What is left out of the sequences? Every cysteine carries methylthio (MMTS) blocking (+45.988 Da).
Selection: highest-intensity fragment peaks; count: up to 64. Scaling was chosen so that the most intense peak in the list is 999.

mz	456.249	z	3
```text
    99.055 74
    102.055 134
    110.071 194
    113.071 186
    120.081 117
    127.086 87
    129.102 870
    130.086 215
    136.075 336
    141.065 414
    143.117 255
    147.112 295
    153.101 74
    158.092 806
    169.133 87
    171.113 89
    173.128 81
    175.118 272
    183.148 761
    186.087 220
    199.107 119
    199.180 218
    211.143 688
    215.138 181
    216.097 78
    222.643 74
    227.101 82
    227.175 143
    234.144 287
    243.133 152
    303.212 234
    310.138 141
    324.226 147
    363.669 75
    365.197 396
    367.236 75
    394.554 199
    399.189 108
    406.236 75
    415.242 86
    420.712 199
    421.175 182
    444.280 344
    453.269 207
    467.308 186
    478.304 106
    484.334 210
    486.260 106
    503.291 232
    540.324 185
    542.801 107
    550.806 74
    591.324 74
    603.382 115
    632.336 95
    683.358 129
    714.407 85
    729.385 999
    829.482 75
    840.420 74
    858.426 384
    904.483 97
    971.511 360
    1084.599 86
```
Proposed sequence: NAPLIEPEAEKR 0.99
PTMs: none
Theoretical neutral mass: 1365.7252 Da
Bonds covered: 9 of 11
Peak annotations: E immonium at 102.055; a2 at 158.092; y1 at 175.118; b2 at 186.087; y2 at 303.212; internal PLI at 324.226; y6^2+ at 365.197; y10^3+ at 394.554; y7-H2O^2+ at 420.712; internal PLIE at 453.269; y8^2+ at 486.260; y4 at 503.291; y9^2+ at 542.801; y10^2+ at 591.324; y5 at 632.336; y6 at 729.385; y7-H2O at 840.420; y7 at 858.426; y8 at 971.511; y9 at 1084.599

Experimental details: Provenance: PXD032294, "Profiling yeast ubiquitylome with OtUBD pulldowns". Sample: Saccharomyces cerevisiae. Conditions of this sample: material: whole cell lysate, affinity pulldown eluate; medium: YPD; time: mid-exponential phase. The digesting enzyme was trypsin. MS instrument: Q Exactive.